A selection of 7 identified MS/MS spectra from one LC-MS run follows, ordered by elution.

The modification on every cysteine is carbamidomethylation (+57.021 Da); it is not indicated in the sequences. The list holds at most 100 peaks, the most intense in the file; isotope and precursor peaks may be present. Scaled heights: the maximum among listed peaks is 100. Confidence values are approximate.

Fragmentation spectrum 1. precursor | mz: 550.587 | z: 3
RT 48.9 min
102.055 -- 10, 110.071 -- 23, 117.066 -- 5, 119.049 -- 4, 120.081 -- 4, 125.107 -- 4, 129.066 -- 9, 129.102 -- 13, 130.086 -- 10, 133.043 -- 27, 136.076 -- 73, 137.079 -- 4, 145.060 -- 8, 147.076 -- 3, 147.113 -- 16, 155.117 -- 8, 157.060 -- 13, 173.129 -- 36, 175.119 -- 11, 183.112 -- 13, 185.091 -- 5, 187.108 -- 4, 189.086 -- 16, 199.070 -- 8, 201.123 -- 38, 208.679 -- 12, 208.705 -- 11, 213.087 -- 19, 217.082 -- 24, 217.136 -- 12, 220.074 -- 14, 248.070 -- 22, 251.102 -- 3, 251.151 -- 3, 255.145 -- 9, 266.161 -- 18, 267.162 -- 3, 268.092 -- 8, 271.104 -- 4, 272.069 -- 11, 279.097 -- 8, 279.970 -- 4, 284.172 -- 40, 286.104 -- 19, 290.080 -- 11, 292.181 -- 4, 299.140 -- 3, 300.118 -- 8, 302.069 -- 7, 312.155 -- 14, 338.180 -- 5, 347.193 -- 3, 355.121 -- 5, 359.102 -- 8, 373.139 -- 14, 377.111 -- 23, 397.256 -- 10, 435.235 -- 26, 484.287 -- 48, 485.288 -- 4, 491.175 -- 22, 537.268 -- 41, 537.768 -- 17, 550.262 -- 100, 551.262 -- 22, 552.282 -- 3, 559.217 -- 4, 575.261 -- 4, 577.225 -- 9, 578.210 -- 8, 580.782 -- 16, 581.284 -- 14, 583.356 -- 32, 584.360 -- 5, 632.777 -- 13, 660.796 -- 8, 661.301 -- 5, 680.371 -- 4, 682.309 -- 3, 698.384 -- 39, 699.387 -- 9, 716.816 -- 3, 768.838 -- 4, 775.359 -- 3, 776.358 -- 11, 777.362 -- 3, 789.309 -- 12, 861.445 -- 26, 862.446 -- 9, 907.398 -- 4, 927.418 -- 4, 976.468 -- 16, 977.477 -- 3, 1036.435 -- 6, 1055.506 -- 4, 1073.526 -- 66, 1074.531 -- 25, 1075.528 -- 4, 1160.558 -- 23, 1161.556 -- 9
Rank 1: LSECSPDYDVSIHK [0.99]
Monoisotopic mass: 1648.7403 Da; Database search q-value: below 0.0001; Neutral mass: 1648.739 Da
Peak annotations:
136.076  immonium Y
1073.526  y_9+
484.287  y_4+
537.268  y_9++
284.172  y_2+
698.384  y_6+
201.123  b_2+
173.129  a_2+
583.356  y_5+
133.043  immonium C(cam)
861.445  y_7+
1074.531  y_9+ isotope
217.082  int(SE)
110.071  immonium H
377.111  int(SEC)
1160.558  y_10+
491.175  int(PDYD)
248.070  int(CS)
213.087  int(PD)
266.161  y_2-H2O+
537.768  y_9++ isotope
147.113  y_1+
580.782  y_10++
976.468  y_8+
189.086  int(SE-CO)
312.155  b_3-H2O+
581.284  y_10++ isotope
220.074  int(CS-CO)
183.112  b_2-H2O+
129.102  y_1-H2O+
789.309  b_7+
290.080  int(EC)
272.069  int(EC-H2O)
397.256  y_3+
102.055  immonium E
130.086  y_1-NH3+
862.446  y_7+ isotope
1161.556  y_10+ isotope
699.387  y_6+ isotope
577.225  b_5+
279.097  int(DY)
660.796  y_11++
199.070  int(SE-H2O)
300.118  int(SPD)
359.102  int(SEC-H2O)
185.091  int(SP)
661.301  y_11++ isotope
584.360  y_5+ isotope
338.180  int(SIH)
485.288  y_4+ isotope
1055.506  y_9-H2O+
559.217  b_5-H2O+
187.108  int(VS)
1075.528  y_9+ 2nd isotope
768.838  y_13++
137.079  immonium Y isotope
292.181  y_5++
680.371  y_6-H2O+
251.151  int(IH)
251.102  int(DY-CO)
977.477  y_8+ isotope
267.162  y_2-H2O+ isotope

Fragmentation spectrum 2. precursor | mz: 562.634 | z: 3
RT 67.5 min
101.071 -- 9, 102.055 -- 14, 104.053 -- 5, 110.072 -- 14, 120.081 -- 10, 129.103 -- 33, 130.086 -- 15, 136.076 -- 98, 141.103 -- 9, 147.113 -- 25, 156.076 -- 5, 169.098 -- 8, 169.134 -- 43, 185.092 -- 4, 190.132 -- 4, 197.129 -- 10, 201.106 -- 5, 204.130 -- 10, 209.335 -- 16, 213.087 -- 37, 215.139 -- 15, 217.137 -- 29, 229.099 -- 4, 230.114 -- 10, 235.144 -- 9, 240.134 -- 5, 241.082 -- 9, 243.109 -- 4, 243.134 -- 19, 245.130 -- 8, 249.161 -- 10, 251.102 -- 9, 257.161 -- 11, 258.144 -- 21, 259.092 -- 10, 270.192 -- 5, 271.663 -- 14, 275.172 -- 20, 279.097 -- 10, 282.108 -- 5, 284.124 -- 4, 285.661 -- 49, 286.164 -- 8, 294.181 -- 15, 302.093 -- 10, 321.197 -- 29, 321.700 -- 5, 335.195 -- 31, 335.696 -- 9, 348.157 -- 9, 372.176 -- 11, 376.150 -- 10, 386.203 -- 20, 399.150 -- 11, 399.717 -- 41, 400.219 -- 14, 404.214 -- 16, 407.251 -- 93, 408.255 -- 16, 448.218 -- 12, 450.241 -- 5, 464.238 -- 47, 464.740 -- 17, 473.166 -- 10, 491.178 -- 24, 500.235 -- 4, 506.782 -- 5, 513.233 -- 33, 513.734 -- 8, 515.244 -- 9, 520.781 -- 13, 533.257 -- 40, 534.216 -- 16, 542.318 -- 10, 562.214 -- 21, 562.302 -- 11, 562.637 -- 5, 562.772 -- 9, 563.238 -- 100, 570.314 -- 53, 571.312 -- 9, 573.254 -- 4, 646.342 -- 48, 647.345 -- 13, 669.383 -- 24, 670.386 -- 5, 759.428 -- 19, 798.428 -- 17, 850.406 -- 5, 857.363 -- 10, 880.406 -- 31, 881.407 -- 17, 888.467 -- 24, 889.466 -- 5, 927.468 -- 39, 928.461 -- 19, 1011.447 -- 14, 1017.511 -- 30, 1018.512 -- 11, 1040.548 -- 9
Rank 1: RLHYVEEILEEQK [0.99]
Monoisotopic mass: 1684.8784 Da; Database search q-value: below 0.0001; Neutral mass: 1684.880 Da
Peak annotations:
136.076  immonium Y
407.251  b_3+
570.314  b_4+
285.661  b_4++
646.342  y_5+
464.238  b_7++
399.717  b_6++
533.257  y_4+
927.468  b_7+
129.103  y_1-H2O+
335.195  b_5++
1017.511  y_8+
147.113  y_1+
888.467  y_7+
669.383  b_5+
258.144  y_2-NH3+
386.203  y_3-H2O+
275.172  y_2+
759.428  y_6+
243.134  int(EI)
798.428  b_6+
464.740  b_7++ isotope
404.214  y_3+
408.255  b_3+ isotope
215.139  int(EI-CO)
130.086  y_1-NH3+
400.219  b_6++ isotope
110.072  immonium H
102.055  immonium E
520.781  b_8++
647.345  y_5+ isotope
257.161  y_2-H2O+
372.176  int(EEI)
1018.512  y_8+ isotope
542.318  a_4+
259.092  int(EE)
204.130  b_3++
571.312  b_4+ isotope
1040.548  b_8+
335.696  b_5++ isotope
515.244  y_4-H2O+
241.082  int(EE-H2O)
101.071  immonium Q
286.164  b_4++ isotope
270.192  b_2+
562.637  prec+++
889.466  y_7+ isotope
670.386  b_5+ isotope
500.235  int(LEEQ)

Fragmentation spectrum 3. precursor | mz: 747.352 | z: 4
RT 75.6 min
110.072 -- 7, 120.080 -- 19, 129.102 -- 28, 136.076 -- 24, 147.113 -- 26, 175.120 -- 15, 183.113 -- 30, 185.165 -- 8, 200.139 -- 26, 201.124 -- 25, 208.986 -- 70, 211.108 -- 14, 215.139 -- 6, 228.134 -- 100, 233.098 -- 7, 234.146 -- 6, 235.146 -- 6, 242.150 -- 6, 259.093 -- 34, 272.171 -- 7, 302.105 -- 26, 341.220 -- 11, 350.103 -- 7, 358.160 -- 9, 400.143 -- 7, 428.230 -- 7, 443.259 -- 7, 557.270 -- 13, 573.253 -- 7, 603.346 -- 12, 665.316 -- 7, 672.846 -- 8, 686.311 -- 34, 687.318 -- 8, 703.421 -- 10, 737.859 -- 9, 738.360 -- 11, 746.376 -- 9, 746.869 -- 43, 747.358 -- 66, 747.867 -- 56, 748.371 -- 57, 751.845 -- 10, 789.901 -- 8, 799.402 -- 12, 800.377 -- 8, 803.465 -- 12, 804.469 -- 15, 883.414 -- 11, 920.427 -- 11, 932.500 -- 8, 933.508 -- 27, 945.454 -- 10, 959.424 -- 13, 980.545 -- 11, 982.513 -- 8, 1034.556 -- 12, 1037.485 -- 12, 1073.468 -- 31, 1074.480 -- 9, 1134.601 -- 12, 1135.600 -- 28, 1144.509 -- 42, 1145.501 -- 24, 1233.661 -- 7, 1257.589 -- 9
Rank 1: LNLSENELKDEGCVQIANCIEEGHSK [0.99]
Monoisotopic mass: 2985.3808 Da; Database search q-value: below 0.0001; Neutral mass: 2985.379 Da
Peak annotations:
228.134  b_2+
747.358  prec++++
1144.509  y_10+
259.093  int(EE)
686.311  y_6+
1073.468  y_9+
183.113  int(LS-H2O)
129.102  y_1-H2O+
200.139  a_2+
147.113  y_1+
201.124  int(LS)
211.108  b_2-NH3+
557.270  y_5+
959.424  y_8+
799.402  y_7+
1037.485  y_18++
920.427  y_24+++
341.220  b_3+
751.845  b_13++
1074.480  y_9+ isotope
1257.589  y_11+
800.377  b_7+
687.318  y_6+ isotope
428.230  y_4+
110.072  immonium H
234.146  y_2+
242.150  int(QI)

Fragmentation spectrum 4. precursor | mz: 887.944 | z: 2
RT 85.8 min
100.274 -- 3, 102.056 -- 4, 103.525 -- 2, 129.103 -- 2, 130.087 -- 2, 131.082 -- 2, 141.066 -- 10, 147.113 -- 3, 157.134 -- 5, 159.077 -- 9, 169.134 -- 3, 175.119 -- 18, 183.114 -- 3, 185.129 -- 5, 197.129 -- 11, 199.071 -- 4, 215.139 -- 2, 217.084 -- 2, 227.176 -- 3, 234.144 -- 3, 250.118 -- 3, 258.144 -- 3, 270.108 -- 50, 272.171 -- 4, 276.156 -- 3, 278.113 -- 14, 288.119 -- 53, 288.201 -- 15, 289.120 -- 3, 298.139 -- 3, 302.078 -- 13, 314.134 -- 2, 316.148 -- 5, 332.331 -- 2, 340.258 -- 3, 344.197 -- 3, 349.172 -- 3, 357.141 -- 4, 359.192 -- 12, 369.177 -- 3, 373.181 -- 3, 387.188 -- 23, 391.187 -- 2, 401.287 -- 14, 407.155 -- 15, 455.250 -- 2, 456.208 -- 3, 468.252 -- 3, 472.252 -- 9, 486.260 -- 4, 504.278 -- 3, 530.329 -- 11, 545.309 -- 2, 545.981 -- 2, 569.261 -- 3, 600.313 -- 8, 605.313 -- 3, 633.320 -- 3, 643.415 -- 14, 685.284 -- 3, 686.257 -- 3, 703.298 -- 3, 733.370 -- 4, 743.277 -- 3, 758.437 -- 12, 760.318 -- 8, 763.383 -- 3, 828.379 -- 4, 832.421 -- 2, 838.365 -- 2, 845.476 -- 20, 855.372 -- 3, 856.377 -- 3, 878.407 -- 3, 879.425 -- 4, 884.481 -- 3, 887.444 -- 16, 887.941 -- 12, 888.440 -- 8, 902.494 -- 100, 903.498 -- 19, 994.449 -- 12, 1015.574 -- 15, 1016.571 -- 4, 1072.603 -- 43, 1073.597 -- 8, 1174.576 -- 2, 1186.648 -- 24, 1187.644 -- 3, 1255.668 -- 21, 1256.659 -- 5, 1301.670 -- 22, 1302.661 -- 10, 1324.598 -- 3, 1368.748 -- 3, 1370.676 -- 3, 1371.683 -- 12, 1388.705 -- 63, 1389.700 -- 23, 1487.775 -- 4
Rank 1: ASEVSDNGIGSDIELLR [0.99]
Monoisotopic mass: 1773.8745 Da; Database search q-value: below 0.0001; Neutral mass: 1773.873 Da
Peak annotations:
902.494  y_8+
1388.705  y_13+
288.119  b_3+
270.108  b_3-H2O+
1072.603  y_10+
1186.648  y_11+
387.188  b_4+
1389.700  y_13+ isotope
1301.670  y_12+
845.476  y_7+
903.498  y_8+ isotope
175.119  y_1+
288.201  y_2+
1015.574  y_9+
643.415  y_5+
401.287  y_3+
758.437  y_6+
359.192  a_4+
887.941  prec++
1371.683  y_13-NH3+
530.329  y_4+
141.066  b_2-H2O+
159.077  b_2+
888.440  prec++ isotope
760.318  b_8+
1073.597  y_10+ isotope
316.148  int(SEV)
102.056  immonium E
879.425  prec-NH3++
1487.775  y_14+
1016.571  y_9+ isotope
199.071  int(SE-H2O)
856.377  b_9-NH3+
686.257  b_7-NH3+
369.177  b_4-H2O+
258.144  int(IGS)
884.481  y_8-H2O+
456.208  b_5-H2O+
227.176  int(LL)
1187.644  y_11+ isotope
298.139  int(SEV-H2O)
685.284  b_7-H2O+
289.120  b_3+ isotope
217.084  int(SE)
131.082  a_2+

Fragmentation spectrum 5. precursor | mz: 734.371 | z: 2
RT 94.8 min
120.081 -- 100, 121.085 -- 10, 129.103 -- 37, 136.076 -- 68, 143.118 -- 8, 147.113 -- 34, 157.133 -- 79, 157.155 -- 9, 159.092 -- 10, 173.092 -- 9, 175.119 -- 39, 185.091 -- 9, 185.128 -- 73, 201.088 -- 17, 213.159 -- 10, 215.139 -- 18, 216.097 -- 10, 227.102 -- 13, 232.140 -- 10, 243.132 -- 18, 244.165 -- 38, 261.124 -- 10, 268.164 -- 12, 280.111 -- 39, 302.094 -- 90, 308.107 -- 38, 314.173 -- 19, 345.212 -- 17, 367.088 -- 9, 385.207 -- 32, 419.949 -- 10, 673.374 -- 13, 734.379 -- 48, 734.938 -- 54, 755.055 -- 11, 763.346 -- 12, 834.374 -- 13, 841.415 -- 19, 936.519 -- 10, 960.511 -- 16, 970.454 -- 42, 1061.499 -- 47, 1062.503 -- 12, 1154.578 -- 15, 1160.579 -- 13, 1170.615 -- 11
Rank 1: ALEALESDFFTPK [0.99]
Monoisotopic mass: 1466.7293 Da; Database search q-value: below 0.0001; Neutral mass: 1466.727 Da
Peak annotations:
120.081  immonium F
157.133  a_2+
185.128  b_2+
734.379  prec++
970.454  y_8+
244.165  y_2+
129.103  y_1-H2O+
147.113  y_1+
385.207  b_4+
841.415  y_7+
314.173  b_3+
215.139  int(LE-CO)
243.132  int(LE)
345.212  y_3+
201.088  int(EA)
1154.578  y_10+
121.085  immonium F isotope
173.092  int(EA-CO)

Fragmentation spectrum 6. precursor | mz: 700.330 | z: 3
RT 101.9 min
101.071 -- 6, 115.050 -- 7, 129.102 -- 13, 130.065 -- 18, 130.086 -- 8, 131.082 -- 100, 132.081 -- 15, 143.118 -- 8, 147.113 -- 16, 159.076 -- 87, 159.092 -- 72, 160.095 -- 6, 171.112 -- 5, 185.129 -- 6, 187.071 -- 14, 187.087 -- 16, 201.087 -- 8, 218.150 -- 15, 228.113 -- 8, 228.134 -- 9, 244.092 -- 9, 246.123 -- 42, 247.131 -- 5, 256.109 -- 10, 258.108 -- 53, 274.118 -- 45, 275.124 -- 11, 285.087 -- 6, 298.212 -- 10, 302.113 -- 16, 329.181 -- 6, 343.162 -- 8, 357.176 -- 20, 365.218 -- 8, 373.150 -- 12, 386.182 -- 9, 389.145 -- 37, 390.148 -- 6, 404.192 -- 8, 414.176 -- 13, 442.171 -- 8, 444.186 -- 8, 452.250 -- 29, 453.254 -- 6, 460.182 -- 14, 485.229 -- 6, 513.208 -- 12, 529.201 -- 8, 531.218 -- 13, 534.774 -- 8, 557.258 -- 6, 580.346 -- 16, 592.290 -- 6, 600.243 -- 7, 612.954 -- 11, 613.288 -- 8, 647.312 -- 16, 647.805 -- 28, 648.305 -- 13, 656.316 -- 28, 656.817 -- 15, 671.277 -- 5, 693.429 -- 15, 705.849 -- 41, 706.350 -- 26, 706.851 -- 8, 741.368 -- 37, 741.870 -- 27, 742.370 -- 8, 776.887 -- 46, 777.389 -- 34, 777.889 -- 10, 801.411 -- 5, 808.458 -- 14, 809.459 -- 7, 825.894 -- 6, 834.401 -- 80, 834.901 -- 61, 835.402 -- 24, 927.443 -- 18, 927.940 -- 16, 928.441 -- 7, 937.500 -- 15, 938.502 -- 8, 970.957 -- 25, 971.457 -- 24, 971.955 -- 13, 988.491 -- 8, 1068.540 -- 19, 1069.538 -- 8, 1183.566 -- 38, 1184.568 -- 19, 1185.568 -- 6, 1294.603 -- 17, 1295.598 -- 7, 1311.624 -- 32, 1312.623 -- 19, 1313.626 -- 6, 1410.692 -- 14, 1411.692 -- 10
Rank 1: SASWDAAVQDMEDLKSFAK [0.99]
Monoisotopic mass: 2097.9677 Da; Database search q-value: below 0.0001; Neutral mass: 2097.968 Da
Peak annotations:
131.082  a_2+
159.076  b_2+
834.401  y_15++
159.092  immonium W
834.901  y_15++ isotope
258.108  int(DAA)
776.887  y_14++
274.118  int(SW)
246.123  int(SW-CO)
705.849  y_12++
1183.566  y_10+
741.368  y_13++
389.145  int(SWD)
777.389  y_14++ isotope
1311.624  y_11+
452.250  y_4+
647.805  y_11-NH3++
656.316  y_11++
741.870  y_13++ isotope
706.350  y_12++ isotope
970.957  y_17++
971.457  y_17++ isotope
835.402  y_15++ 2nd isotope
357.176  int(DAAV)
1184.568  y_10+ isotope
1068.540  y_9+
1312.623  y_11+ isotope
927.443  y_16++
1294.603  y_11-NH3+
927.940  y_16++ isotope
147.113  y_1+
302.113  int(WD)
647.312  y_11-H2O++
580.346  y_5+
937.500  y_8+
656.817  y_11++ isotope
693.429  y_6+
218.150  y_2+
808.458  y_7+
1410.692  y_12+
187.071  int(DA)
460.182  int(ASWD)
414.176  b_4-H2O+
648.305  y_11-NH3++ isotope
129.102  y_1-H2O+
971.955  y_17++ 2nd isotope
373.150  int(WDA)
275.124  int(SW) isotope
777.889  y_14++ 2nd isotope
256.109  int(SW-H2O)
1411.692  y_12+ isotope
244.092  int(QD)
228.134  int(VQ)
938.502  y_8+ isotope
343.162  int(VQD)
529.201  b_5-H2O+
706.851  y_12++ 2nd isotope
365.218  y_3+
130.086  y_1-NH3+
534.774  y_9++
742.370  y_13++ 2nd isotope
143.118  int(AV-CO)
1069.538  y_9+ isotope
444.186  int(WDAA)
928.441  y_16++ 2nd isotope
600.243  b_6-H2O+
1295.598  y_11-NH3+ isotope
809.459  y_7+ isotope
1185.568  y_10+ 2nd isotope
592.290  y_10++
453.254  y_4+ isotope
825.894  y_15-NH3++
101.071  immonium Q
390.148  int(SWD) isotope
1313.626  y_11+ 2nd isotope
160.095  immonium W isotope
671.277  b_7-H2O+
171.112  int(AV)

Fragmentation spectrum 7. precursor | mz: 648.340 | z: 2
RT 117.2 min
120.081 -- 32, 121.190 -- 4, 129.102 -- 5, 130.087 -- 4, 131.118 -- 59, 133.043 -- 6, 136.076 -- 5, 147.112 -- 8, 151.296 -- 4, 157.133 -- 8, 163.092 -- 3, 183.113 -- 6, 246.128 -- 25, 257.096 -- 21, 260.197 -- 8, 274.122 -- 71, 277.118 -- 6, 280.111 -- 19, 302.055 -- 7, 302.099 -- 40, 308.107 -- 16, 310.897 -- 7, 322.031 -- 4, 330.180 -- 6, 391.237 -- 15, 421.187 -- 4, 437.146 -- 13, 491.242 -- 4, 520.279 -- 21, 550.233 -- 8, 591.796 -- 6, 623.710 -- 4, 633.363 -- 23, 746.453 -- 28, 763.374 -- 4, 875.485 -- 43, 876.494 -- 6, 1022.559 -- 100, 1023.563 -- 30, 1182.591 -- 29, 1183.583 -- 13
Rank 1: ICFELLEMLK [0.99]
Monoisotopic mass: 1294.6665 Da; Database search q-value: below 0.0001; Neutral mass: 1294.665 Da
Peak annotations:
1022.559  y_8+
274.122  b_2+
875.485  y_7+
120.081  immonium F
1023.563  y_8+ isotope
1182.591  y_9+
746.453  y_6+
246.128  a_2+
633.363  y_5+
520.279  y_4+
280.111  int(CF-CO)
308.107  int(CF)
391.237  y_3+
437.146  int(CFE)
260.197  y_2+
550.233  b_4+
147.112  y_1+
133.043  immonium C(cam)
277.118  int(FE)
591.796  y_9++
876.494  y_7+ isotope
129.102  y_1-H2O+
421.187  b_3+
130.087  y_1-NH3+

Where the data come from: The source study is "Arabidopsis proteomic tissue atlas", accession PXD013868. In terms of species, the sample is from Arabidopsis thaliana. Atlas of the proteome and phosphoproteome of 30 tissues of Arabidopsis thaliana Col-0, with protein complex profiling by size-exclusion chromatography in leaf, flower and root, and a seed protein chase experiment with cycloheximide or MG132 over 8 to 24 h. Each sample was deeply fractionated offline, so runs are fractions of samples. Tissues homogenized, trypsin digested; full proteome fractionated by hydrophilic strong anion exchange (24 fractions), phosphopeptides IMAC-enriched and basic RP fractionated; native SEC (Superose 6, 80 fractions); DDA on Q Exactive HF. Conditions of this sample: strain: Columbia-0; genotype: wild type. Cleavage enzyme: trypsin. The fragmentation method was HCD, and the measurements were made on Q Exactive HF.